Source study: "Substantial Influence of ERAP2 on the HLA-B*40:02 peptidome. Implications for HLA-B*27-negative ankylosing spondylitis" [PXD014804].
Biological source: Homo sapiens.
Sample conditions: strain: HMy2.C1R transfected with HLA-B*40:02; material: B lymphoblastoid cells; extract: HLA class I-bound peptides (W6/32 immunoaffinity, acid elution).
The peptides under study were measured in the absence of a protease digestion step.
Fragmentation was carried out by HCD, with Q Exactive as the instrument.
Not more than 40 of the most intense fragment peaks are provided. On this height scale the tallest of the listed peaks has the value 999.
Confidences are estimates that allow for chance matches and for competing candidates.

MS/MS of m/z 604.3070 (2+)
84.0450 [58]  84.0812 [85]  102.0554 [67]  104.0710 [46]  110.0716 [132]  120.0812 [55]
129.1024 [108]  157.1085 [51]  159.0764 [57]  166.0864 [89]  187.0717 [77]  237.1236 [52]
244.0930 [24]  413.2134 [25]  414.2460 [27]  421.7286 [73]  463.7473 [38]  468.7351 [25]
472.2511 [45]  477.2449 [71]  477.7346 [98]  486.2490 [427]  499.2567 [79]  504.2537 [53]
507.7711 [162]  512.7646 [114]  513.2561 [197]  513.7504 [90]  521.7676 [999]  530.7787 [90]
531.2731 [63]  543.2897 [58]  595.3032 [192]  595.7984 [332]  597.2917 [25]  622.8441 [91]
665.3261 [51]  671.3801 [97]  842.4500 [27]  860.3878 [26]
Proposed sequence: REKEKGNEAF 99%
Modifications: none | Calculated mass: 1206.5993 Da | Precursor mass error: +0.1 ppm | Share of listed intensity explained: 72% | Backbone bonds with an ion: 6 of 9 | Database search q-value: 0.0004 | From protein: Sperm-associated antigen 1 (SPAG1, Q07617) | Protein positions: 211-220 | Organism: Homo sapiens | Measured neutral mass: 1206.599 Da | Stretches of unproven order: R1-K3, G6-N7
Peak annotations:
84.0450 [58] [Imm-E-H2O]  84.0812 [85] [Imm-K-NH3]  102.0554 [67] [Imm-E]  104.0710 [46] [unassigned]  110.0716 [132] [unassigned]  120.0812 [55] [Imm-F]
129.1024 [108] [unassigned]  157.1085 [51] [unassigned]  159.0764 [57] [unassigned]  166.0864 [89] [y1]  187.0717 [77] [unassigned]  237.1236 [52] [y2]
244.0930 [24] [NE internal]  413.2134 [25] [b7-NH3^2+]  414.2460 [27] [b3]  421.7286 [73] [b7^2+]  463.7473 [38] [unassigned]  468.7351 [25] [unassigned]
472.2511 [45] [unassigned]  477.2449 [71] [b8-H2O^2+]  477.7346 [98] [b8-NH3^2+]  486.2490 [427] [b8^2+]  499.2567 [79] [unassigned]  504.2537 [53] [unassigned]
507.7711 [162] [unassigned]  512.7646 [114] [b9-H2O^2+]  513.2561 [197] [b9-NH3^2+]  513.7504 [90] [unassigned]  521.7676 [999] [b9^2+]  530.7787 [90] [unassigned]
531.2731 [63] [unassigned]  543.2897 [58] [b4]  595.3032 [192] [parent-H2O^2+]  595.7984 [332] [parent-NH3^2+]  597.2917 [25] [unassigned]  622.8441 [91] [unassigned]
665.3261 [51] [y6]  671.3801 [97] [b5]  842.4500 [27] [b7]  860.3878 [26] [unassigned]